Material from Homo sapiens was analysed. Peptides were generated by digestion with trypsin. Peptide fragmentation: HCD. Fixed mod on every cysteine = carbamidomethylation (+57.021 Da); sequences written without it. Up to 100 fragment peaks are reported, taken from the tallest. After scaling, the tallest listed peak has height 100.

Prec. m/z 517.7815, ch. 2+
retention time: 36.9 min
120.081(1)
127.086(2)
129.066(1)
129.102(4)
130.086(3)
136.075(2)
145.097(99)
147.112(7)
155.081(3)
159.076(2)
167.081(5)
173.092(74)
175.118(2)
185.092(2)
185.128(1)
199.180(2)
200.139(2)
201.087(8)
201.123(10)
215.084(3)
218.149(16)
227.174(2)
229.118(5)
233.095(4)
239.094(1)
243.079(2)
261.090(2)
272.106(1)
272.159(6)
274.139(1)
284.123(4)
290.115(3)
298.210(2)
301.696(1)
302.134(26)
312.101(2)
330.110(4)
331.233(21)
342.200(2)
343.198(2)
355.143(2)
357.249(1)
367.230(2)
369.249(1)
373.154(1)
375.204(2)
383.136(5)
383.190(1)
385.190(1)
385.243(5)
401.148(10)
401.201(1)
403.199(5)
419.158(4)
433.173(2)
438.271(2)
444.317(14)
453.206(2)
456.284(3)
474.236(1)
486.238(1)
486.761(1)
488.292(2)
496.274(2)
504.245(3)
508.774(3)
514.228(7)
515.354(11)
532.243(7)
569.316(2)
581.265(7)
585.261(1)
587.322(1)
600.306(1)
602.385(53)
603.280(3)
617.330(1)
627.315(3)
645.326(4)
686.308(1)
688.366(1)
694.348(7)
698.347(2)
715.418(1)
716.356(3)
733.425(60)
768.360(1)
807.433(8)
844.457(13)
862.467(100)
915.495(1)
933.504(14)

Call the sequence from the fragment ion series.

Precursor m/z 517.7815 at 2+ works out to 1033.548 Da neutral mass.

The y series goes from the C-terminus, and its starting value is water plus a proton (19.018):
y1 147.112: +128.094 = K
y2 218.149: +71.037 = A
y3 331.233: +113.084 = L/I
y4 444.317: +113.084 = L/I
y5 515.354: +71.037 = A
y6 602.385: +87.031 = S
y7 733.425: +131.040 = M
y8 862.467: +129.042 = E
y9 933.504: +71.037 = A
From the final y ion to the whole peptide (MH+): 101.05 = T

b ladder (N-terminus first), start = proton (1.007):
b2 173.092: +172.085 = a gap that may be A + T (this step gives no order)
b3 302.134: +129.042 = E
b4 433.173: +131.039 = M

The assignment is TAEMSALLAK, and calculation gives its mass as 1033.548 Da. Telling L from I takes more than these masses.

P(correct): 99%
Identified fragments: {"147.112": "y1+", "218.149": "y2+", "331.233": "y3+", "444.317": "y4+", "515.354": "y5+", "602.385": "y6+", "301.696": "y6++", "733.425": "y7+", "862.467": "y8+", "933.504": "y9+", "173.092": "b2+", "302.134": "b3+", "433.173": "b4+", "129.102": "y1-H2O+", "130.086": "y1-NH3+", "200.139": "y2-H2O+", "201.123": "y2-NH3+", "715.418": "y7-H2O+", "844.457": "y8-H2O+", "915.495": "y9-H2O+", "155.081": "b2-H2O+", "284.123": "b3-H2O+", "145.097": "a2+", "274.139": "a3+", "508.774": "precursor-H2O++", "159.076": "int SA", "185.128": "int AL", "199.180": "int LL-CO", "201.087": "int AE", "227.174": "int LL", "233.095": "int EM-CO", "243.079": "int EM-H2O", "261.090": "int EM", "272.106": "int MSA-H2O", "272.159": "int SAL", "290.115": "int MSA", "298.210": "int ALL", "369.249": "int ALLA", "385.243": "int SALL", "403.199": "int MSAL", "419.158": "int AEMS"}